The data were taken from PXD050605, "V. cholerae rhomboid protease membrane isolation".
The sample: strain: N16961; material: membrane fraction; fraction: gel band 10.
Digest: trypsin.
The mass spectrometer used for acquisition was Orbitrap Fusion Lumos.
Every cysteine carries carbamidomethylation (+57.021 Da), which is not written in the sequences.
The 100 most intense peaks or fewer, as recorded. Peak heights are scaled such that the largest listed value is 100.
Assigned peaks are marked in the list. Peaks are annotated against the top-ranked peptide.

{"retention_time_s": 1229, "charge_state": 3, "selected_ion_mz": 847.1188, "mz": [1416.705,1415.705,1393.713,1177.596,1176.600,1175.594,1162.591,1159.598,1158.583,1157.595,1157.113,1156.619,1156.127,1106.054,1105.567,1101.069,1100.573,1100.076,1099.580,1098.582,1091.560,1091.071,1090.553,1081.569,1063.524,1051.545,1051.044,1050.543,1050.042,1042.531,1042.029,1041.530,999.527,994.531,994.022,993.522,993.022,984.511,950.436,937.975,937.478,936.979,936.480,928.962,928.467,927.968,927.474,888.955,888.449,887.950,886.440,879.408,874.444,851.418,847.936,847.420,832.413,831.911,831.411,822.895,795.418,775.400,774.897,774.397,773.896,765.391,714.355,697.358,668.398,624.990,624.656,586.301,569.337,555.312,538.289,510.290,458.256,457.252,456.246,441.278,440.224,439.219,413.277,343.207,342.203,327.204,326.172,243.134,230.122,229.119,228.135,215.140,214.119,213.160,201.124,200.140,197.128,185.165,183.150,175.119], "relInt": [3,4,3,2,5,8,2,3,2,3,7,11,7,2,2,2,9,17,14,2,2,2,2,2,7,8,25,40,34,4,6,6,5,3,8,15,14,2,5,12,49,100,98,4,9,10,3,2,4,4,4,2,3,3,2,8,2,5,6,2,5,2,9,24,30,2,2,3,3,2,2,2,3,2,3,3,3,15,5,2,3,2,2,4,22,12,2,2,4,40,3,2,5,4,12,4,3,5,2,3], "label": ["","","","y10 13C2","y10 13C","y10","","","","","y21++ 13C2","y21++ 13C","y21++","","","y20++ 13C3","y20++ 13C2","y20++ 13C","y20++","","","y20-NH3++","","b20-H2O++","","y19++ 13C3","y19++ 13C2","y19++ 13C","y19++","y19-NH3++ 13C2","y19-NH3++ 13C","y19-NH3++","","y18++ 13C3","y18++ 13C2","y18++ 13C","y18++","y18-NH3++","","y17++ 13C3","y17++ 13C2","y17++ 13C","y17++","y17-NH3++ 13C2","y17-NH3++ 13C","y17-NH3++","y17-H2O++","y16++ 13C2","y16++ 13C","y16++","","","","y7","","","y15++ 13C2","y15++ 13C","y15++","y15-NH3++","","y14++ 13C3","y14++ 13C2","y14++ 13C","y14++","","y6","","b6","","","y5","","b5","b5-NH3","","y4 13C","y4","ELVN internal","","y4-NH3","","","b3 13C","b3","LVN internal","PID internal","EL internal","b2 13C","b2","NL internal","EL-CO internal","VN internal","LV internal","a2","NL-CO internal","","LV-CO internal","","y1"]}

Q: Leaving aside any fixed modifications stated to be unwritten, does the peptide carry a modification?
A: Negative.

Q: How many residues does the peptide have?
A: It contains 23 residues.

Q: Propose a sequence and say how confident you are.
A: VELVNLPIDSAGRPNIHQEPQGR
Est. probability: 99%
Other candidates: none close

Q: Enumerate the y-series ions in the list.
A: y1, y4, y5, y6, y7, y10, y14, y15, y16, y17, y18, y19, y20 and y21.

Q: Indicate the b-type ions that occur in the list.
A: b2, b3, b5 and b6.